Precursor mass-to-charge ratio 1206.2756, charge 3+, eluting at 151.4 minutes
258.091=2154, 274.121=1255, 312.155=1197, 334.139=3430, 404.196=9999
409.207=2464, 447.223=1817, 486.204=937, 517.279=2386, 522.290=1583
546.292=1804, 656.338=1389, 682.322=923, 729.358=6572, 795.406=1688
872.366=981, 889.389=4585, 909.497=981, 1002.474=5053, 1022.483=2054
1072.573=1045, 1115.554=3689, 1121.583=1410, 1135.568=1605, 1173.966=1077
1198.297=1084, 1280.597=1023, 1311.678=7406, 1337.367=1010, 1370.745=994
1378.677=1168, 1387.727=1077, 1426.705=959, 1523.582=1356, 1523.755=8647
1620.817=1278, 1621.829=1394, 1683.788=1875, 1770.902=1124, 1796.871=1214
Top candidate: FADLVAEEFIDKIETVLC(+57.02)PDPVIIC(+57.02)PDLPC(+57.02)K (confidence 99%)
Matched intensity: 84%; Backbone bonds with an ion: 18 of 30; Residues whose order the peaks leave open: F1-D3, A6-F9, D11-K12, I13-E14, T15-V16, P21-V22, P26-D27, P29-K31
Annotation:
mz,ion
404.196,y3
1523.755,y13
1311.678,y11
729.358,y6
1002.474,y8
889.389,y7
1115.554,y9
334.139,b3
409.207,internal PDPV
517.279,y4
258.091,internal C(+57.02)P
1022.483,b9
1683.788,y14
447.223,b4
546.292,b5
1135.568,b10
522.290,internal PDPVI
1621.829,b14 M+1
656.338,y11(2+)
1620.817,b14
274.121,internal LC(+57.02)
1796.871,y15
312.155,internal DPV
1378.677,b12
872.366,y7-NH3
1426.705,y12
486.204,internal LC(+57.02)PD

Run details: Sample species: Dicentrarchus labrax. Sample conditions: material: liver; time: 85 days of feeding. The digest was prepared with trypsin. Instrument for these spectra: Q Exactive.